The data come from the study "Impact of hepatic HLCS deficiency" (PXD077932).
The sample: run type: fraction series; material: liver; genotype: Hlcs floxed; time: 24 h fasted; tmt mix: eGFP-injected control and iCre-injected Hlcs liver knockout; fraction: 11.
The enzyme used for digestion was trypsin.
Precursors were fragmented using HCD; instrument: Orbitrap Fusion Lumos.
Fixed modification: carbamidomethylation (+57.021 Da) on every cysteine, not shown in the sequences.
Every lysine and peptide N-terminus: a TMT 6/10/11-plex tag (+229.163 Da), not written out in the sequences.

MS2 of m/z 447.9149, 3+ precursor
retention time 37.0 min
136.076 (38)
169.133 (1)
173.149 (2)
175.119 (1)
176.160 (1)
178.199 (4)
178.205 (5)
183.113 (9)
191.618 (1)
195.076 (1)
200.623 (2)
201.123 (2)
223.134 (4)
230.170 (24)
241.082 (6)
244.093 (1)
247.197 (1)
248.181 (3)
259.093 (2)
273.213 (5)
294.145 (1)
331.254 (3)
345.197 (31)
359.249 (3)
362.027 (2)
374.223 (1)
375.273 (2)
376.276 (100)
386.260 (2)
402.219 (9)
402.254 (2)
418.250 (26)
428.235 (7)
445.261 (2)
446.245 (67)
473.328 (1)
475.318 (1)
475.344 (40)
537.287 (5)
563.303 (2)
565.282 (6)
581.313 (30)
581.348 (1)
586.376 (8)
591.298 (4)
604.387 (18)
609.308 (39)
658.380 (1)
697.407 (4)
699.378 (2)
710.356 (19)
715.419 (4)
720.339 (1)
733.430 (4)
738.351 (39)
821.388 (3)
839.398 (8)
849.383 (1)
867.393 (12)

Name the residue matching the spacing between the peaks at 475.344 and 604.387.
With a residue mass of 129.043, glutamate (E) matches the gap of 129.043.

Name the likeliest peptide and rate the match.
DTYEEVK
How sure: 99%

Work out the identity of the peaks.
376.276 = y1; 475.344 = y2; 604.387 = y3; 733.430 = y4; 345.197 = b1; 446.245 = b2; 609.308 = b3; 738.351 = b4; 867.393 = b5; 359.249 = y1-NH3; 586.376 = y3-H2O; 715.419 = y4-H2O; 428.235 = b2-H2O; 591.298 = b3-H2O; 720.339 = b4-H2O; 849.383 = b5-H2O; 418.250 = a2; 581.313 = a3; 710.356 = a4; 839.398 = a5; 241.082 = internal EE-H2O; 259.093 = internal EE; 136.076 = imm(Y); 230.170 = tag ion

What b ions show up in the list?
b1, b2, b3, b4 and b5.

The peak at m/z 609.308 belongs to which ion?
That's b3 at m/z 609.308, in other words the first 3 residues (DTY), charge 1+.